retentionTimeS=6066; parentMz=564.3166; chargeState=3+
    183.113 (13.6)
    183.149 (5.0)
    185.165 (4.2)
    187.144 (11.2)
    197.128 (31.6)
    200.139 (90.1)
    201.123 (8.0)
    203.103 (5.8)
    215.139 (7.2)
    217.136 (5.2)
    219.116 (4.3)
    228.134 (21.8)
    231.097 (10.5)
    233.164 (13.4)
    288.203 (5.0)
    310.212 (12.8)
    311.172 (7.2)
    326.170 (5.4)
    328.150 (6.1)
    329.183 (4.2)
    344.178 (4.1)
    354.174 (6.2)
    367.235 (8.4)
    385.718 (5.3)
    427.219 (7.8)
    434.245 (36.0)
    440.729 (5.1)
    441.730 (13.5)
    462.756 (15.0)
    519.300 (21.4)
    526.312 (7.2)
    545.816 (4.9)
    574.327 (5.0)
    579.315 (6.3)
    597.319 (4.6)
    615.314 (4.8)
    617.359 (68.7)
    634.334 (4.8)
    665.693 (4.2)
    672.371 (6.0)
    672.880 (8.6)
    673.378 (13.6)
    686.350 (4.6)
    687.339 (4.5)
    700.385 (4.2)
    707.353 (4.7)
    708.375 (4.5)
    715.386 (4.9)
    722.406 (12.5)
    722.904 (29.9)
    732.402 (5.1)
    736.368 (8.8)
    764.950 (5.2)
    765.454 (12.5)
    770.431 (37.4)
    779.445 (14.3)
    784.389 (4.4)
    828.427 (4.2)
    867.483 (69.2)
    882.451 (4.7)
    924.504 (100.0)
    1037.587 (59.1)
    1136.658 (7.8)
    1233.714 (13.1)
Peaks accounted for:
187.144,internal IT-CO
197.128,internal PV
200.139,a2
203.103,internal TE-CO
215.139,internal IT
228.134,b2
231.097,internal TE
288.203,y2
310.212,internal PVL
311.172,b3-H2O
326.170,internal EPV
328.150,internal TEP
329.183,b3
367.235,internal PVLG
385.718,y6++
427.219,internal TEPV
434.245,y7++
462.756,y8++
519.300,y9++
526.312,y4
617.359,y11++
672.880,y12-H2O++
673.378,y5
732.402,y13++
770.431,y6
867.483,y7
924.504,y8
1037.587,y9
1136.658,y10
1233.714,y11
Peptide call: NITEPVLGPPFTHLR (secure)
Mods: none
Species: Homo sapiens
Residues whose order the peaks leave open: N1-I2, T12-H13, L14-R15

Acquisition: Sample species: Homo sapiens. Human cell lysate tryptic digest; online SCX (homemade column, salt steps 5–500 mM plus flow-through) to trap to 50 cm EASY-Spray C18 RP UHPLC, or 1D RP gradients 45–600 min; Q Exactive DDA. Sample details: run type: fraction series; material: cell lysate tryptic digest; method: 2D SCX-RP UHPLC-MS/MS, long gradients; fraction: SCX 500 mM salt step. The experiment used HCD for fragmentation.